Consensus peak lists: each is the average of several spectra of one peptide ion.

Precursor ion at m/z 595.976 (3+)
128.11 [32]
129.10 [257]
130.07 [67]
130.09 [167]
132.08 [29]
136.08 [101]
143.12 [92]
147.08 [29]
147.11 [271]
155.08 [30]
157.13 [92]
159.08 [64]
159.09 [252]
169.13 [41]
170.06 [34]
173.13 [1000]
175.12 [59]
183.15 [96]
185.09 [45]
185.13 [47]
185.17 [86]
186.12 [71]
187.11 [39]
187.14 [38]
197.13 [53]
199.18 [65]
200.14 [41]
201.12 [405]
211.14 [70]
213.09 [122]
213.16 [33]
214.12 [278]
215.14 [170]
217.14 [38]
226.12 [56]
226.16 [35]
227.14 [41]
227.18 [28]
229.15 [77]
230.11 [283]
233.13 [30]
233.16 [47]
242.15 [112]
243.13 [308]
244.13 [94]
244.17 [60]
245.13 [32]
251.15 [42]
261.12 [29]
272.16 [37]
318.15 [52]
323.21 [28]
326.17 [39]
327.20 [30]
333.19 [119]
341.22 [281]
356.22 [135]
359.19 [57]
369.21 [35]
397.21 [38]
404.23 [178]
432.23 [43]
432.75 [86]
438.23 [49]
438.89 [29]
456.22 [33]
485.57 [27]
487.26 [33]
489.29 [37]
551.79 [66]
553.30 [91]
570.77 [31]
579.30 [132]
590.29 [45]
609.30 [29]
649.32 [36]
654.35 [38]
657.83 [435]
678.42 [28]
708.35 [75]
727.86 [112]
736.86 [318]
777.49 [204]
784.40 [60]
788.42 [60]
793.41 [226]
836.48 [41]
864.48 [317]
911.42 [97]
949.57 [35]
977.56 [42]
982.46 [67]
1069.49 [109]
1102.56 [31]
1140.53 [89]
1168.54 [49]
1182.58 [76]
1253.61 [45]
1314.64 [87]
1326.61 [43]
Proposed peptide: SLIGTPDEQRVADAWK
Certainty: 99%
Modifications: none; Formula: C78H124N22O26; Matched intensity: 42%; Bond coverage: 11 of 15; Protein: S-ribosylhomocysteine lyase (luxS, P45578); Location: 90-105; Taxon: Escherichia coli; Residues whose order the peaks leave open: S1-L2, Q9-V11, A12-D13
Fragment assignments:
173.13 a2
657.83 y11^2
201.12 b2
736.86 y13^2
147.11 y1
129.10 y1-H2O
159.09 imm. W
793.41 y14^2
404.23 y3
130.09 y1-NH3
333.19 y2
727.86 y13-H2O^2
1314.64 y11
708.35 y12^2
551.79 y9^2
784.40 y14-H2O^2
590.29 y5
272.16 internal IGT
649.32 y11-NH3^2
369.21 internal IGTP
487.26 y8^2
1102.56 y9
609.30 y10^2

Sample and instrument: Organism of origin: Escherichia coli. The peptide ions were fragmented by HCD.